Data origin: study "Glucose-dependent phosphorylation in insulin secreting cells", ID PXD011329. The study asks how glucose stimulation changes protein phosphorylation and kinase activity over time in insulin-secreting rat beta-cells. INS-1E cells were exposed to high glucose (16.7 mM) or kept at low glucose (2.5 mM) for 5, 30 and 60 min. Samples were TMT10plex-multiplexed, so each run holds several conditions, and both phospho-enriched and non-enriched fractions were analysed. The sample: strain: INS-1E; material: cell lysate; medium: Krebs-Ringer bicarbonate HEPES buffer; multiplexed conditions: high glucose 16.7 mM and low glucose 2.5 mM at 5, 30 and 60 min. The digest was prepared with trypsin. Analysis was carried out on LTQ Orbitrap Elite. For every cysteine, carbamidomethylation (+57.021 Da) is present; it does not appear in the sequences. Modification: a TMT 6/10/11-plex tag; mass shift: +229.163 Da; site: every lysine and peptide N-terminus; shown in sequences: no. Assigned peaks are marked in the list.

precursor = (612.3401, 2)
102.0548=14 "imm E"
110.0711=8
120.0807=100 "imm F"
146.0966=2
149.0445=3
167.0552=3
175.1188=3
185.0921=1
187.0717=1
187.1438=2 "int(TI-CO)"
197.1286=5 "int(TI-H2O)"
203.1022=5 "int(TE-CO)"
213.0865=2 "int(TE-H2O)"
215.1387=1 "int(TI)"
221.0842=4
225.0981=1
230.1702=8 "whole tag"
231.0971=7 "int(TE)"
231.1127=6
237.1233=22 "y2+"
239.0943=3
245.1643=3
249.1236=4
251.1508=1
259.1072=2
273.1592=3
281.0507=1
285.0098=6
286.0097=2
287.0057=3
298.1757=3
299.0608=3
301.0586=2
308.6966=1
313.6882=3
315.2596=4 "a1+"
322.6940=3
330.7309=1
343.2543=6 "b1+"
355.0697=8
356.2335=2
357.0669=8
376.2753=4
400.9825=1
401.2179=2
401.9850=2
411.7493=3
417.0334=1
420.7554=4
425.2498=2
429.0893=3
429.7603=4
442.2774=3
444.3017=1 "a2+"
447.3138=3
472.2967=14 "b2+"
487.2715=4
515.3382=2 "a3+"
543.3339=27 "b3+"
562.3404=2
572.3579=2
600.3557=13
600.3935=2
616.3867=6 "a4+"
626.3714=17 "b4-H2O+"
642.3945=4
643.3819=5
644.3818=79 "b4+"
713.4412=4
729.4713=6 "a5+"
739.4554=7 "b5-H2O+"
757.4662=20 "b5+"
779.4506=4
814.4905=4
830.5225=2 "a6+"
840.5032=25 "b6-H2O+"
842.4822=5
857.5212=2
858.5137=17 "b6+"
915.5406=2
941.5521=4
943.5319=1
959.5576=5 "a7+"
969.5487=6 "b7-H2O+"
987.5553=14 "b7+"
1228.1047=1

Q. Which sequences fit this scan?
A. LEATITEFA 99%